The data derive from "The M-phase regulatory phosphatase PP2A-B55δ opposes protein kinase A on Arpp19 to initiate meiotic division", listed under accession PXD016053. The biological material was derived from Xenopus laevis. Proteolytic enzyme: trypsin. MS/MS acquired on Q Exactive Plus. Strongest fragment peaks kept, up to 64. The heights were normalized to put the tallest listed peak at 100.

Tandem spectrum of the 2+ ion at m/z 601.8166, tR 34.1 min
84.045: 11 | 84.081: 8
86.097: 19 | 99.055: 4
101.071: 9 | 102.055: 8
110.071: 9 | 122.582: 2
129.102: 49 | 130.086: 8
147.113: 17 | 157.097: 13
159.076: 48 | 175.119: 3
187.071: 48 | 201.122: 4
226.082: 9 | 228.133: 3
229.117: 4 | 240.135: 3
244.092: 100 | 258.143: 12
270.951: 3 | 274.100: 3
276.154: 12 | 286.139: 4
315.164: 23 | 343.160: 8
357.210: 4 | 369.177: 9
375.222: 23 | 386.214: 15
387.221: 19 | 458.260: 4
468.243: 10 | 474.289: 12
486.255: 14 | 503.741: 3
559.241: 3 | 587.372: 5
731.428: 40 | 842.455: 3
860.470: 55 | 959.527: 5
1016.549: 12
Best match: N[+0.9840]AGVEGSLVVEK 98%
Mods: deamidation on N1; Elemental formula: C51H87N13O20; Theoretical neutral mass: 1201.6190 Da; Precursor error: -0.3 ppm; Matched intensity: 84%; Backbone bonds with an ion: 9 of 11; Precursor neutral mass: 1201.619 Da; Residues whose order the peaks leave open: N1-A2, G6-S7
Assigned peaks: b3 244.092 | y8 860.470 | y1-H2O 129.102 | b2 187.071 | a2 159.076 | y7 731.428 | y3 375.222 | a4 315.164 | immonium L/I 86.097 | y1 147.113 | internal GV 157.097 | y2-H2O 258.143 | y4 474.289 | y10 1016.549 | y2 276.154 | immonium E-H2O 84.045 | b3-H2O 226.082 | immonium E 102.055 | b4 343.160 | y1-NH3 130.086 | immonium K-NH3 84.081 | y5 587.372 | y9 959.527 | internal SL 201.122 | internal GVE 286.139 | internal VE 229.117 | y3-H2O 357.210 | internal AGV 228.133 | y8-H2O 842.455 | internal EGS 274.100